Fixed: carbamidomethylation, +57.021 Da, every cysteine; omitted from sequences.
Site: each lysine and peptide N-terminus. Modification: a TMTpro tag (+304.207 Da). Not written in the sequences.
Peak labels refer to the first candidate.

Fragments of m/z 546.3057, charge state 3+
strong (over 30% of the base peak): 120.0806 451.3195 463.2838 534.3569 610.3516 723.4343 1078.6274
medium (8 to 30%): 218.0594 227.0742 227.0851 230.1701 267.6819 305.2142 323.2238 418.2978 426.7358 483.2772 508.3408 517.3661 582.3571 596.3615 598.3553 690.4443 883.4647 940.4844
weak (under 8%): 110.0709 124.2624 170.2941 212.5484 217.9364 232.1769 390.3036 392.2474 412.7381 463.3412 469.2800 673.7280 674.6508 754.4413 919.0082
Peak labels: 120.0806 = imm F, 218.0594 = CG internal, 305.2142 = cleaved tag, 392.2474 = b1+, 451.3195 = y1+, 463.2838 = b2+, 534.3569 = y2-CH4SO+, 582.3571 = a3+, 598.3553 = y2+, 610.3516 = b3+, 690.4443 = y4-CH4SO+, 723.4343 = b4+, 754.4413 = y4+, 883.4647 = b5+, 940.4844 = b6+
Proposed peptide: SAFLCGVM(+15.99)K
Estimated confidence: 99%
Other possibilities: none
Theoretical neutral mass: 1635.8974 Da
Explained intensity: 57%
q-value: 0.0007

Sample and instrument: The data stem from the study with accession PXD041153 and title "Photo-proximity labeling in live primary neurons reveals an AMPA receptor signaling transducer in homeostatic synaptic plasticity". The sample material stems from Rattus norvegicus. Conditions of this sample: material: primary neurons. The protein sample was treated with trypsin for digestion. Source instrument: Orbitrap Exploris 480. The software merged each recognised isotope cluster into one peak at charge 1.